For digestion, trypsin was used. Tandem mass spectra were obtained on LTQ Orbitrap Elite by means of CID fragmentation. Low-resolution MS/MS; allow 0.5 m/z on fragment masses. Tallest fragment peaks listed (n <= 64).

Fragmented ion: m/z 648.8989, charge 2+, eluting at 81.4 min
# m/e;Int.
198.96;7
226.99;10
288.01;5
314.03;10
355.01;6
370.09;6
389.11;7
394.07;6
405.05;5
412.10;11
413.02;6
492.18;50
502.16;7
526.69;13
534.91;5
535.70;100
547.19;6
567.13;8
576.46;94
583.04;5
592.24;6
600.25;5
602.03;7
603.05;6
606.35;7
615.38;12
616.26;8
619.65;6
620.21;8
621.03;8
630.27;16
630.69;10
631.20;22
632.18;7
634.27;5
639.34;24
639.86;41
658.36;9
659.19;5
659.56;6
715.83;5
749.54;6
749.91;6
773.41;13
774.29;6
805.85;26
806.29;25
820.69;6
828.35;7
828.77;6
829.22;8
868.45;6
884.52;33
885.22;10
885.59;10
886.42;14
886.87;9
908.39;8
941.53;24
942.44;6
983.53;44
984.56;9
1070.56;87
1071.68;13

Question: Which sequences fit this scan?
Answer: IISPIDGVILTR [99%]

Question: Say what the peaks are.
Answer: y10++ (535.70), y10+ (1070.56), y9++ (492.18), y9+ (983.53), prec-H2O++ (639.86), b6+ (639.34), y8+ (886.42), y7+ (773.41), y10+ iso1 (1071.68), b2+ (226.99), b3+ (314.03), y6+ (658.36), y9+ iso1 (984.56), b9+ (908.39), y3+ (389.11), y4+ (502.16), y8-H2O+ (868.45), y7+ iso1 (774.29)